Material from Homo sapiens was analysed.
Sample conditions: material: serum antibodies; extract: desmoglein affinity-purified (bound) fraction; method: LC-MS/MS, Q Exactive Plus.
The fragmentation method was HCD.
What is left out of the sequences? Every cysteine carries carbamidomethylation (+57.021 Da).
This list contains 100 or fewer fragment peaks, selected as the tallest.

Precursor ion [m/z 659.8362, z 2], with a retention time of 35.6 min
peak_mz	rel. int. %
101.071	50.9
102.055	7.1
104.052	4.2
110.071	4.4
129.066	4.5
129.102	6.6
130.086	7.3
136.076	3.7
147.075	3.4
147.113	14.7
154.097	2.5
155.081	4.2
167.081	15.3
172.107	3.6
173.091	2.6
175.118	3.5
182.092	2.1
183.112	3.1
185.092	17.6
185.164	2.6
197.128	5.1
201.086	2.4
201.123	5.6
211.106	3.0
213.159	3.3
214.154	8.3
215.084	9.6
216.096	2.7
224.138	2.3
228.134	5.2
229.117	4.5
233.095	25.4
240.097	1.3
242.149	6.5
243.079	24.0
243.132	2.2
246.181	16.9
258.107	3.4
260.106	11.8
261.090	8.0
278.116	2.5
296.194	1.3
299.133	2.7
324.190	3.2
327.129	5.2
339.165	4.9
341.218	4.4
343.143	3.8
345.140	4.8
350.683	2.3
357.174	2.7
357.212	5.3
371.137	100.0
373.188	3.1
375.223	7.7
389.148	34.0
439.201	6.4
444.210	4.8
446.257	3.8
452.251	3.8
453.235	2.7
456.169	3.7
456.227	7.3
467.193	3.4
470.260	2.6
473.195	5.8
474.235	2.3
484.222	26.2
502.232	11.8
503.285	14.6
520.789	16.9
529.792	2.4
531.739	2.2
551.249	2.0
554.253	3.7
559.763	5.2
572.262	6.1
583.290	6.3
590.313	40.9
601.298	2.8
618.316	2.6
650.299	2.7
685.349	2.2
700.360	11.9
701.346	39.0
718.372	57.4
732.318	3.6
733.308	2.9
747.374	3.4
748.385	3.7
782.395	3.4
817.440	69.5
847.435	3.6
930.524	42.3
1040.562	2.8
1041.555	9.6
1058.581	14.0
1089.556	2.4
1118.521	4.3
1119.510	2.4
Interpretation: Q[+0.9840]MQLVQSGAEVK
Confidence: 99%
Mods: deamidation on Q1
Chemical formula: C55H95N15O20S
Calculated mass: 1317.6599 Da
Explained intensity: 79%
Bonds covered: 10 of 11
Protein match: Immunoglobulin heavy variable 1-45 (IGHV1-45, A0A0A0MS14)
Protein positions: 20-31
Species: Homo sapiens
Precursor neutral mass: 1317.658 Da
Order not fixed by the main ion series: Q1-M2
Interpreted peaks: Q immonium (101.071); a1 (102.055); M immonium (104.052); int(GA) (129.066); y1-H2O (129.102); y1-NH3 (130.086); y1 (147.113); int(AE-CO) (173.091); int(LV-CO) (185.164); int(AE) (201.086); int(EV-CO) (201.123); int(EV-H2O) (211.106); int(LV) (213.159); int(QL-CO) (214.154); int(QS) (216.096); int(VQ) (228.134); int(EV) (229.117); a2 (233.095); int(GAE-H2O) (240.097); int(QL) (242.149); b2-H2O (243.079); y2 (246.181); int(GAE) (258.107); int(MQ) (260.106); b2 (261.090); int(QLV) (341.218); int(SGAE) (345.140); y7-H2O 2+ (350.683); int(GAEV) (357.174); y3-H2O (357.212); b3-H2O (371.137); int(MQL) (373.188); y3 (375.223); b3 (389.148); y4 (446.257); a4 (474.235); b4-H2O (484.222); b4 (502.232); y5 (503.285); y10-H2O 2+ (520.789); y10 2+ (529.792); b5-H2O (583.290); y6 (590.313); b5 (601.298); y7-H2O (700.360); y7-NH3 (701.346); y7 (718.372); y8 (817.440); y9 (930.524); y10-H2O (1040.562); y10-NH3 (1041.555); y10 (1058.581)